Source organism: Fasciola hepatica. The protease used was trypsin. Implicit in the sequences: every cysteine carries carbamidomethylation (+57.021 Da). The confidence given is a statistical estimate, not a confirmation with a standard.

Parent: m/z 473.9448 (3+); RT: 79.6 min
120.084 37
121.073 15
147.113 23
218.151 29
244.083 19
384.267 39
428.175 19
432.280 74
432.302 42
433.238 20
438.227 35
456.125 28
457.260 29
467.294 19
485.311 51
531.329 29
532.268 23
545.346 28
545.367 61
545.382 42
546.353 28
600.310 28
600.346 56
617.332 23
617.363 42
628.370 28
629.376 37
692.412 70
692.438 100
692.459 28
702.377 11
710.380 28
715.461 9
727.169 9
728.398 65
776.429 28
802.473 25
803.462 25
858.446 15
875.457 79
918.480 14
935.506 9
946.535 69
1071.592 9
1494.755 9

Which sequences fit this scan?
{"KAAITDQFITLAK": "very high, 99%"}

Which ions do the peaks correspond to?
y1: 147.11
y2: 218.15
y4: 432.28
y5: 545.37
y6: 692.44
y8: 935.51
b4: 384.27
b5: 485.31
b6: 600.35
b7: 728.40
b8: 875.46
b8++: 438.23
y7-H2O: 802.47
y7-NH3: 803.46
y8-NH3: 918.48
b5-H2O: 467.29
b7-H2O: 710.38
b8-NH3: 858.45
b10-H2O: 1071.59